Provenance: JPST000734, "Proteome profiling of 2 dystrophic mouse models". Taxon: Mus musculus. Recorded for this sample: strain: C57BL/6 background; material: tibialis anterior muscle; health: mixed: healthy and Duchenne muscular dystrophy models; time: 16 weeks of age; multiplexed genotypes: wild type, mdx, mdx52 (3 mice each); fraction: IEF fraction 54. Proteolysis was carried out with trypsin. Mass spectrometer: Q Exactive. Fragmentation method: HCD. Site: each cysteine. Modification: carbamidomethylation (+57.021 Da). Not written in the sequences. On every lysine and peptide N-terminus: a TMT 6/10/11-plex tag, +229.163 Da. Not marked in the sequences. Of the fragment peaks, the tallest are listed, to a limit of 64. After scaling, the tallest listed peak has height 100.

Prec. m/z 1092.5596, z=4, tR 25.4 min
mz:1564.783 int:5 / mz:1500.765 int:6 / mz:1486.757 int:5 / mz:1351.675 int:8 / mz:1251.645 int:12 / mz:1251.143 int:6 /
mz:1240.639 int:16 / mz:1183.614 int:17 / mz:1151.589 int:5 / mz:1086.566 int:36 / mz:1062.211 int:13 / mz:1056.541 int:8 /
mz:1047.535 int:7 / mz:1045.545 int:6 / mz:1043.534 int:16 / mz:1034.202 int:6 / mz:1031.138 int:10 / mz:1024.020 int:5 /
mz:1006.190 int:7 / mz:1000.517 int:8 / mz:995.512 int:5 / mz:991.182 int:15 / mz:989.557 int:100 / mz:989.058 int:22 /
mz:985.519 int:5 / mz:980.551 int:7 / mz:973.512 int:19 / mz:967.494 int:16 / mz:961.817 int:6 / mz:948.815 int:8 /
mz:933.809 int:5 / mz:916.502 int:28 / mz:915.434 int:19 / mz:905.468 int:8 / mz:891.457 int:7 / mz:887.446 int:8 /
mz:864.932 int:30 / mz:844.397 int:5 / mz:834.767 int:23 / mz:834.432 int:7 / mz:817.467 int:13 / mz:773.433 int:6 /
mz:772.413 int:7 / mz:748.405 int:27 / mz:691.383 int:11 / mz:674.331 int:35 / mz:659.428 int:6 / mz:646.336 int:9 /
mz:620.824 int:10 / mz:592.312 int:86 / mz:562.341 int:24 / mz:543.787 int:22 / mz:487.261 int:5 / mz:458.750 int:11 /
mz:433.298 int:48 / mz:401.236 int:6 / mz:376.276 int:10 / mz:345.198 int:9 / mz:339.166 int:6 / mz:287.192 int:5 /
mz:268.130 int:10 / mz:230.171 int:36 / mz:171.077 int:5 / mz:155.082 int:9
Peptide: GNSGEP(+15.99)GAP(+15.99)GNKGDTGAKGEP(+15.99)GATGVQGPP(+15.99)GPAGEEGK
Reliability: moderate
Peaks accounted for: 155.082: internal GP, 171.077: internal P(+15.99)G, 230.171: whole tag, 268.130: internal GPP(+15.99), 287.192: b1, 339.166: internal P(+15.99)GPA, 376.276: y1, 401.236: b2, 433.298: y2, 458.750: y7^2, 487.261: y8^2, 543.787: y9^2, 562.341: y3, 592.312: y10^2, 620.824: y11^2, 646.336: a5, 674.331: b5, 691.383: y4, 748.405: y5, 772.413: b18^3, 834.432: b20^3, 844.397: b7, 864.932: b14^2, 887.446: a8, 915.434: b8, 916.502: y7, 967.494: b25^3, 973.512: y8, 1000.517: b26^3, 1062.211: b28^3, 1086.566: y9, 1151.589: y30^3, 1183.614: y10, 1240.639: y11, 1251.143: b20^2, 1251.645: b20^2 13C, 1351.675: y12-NH3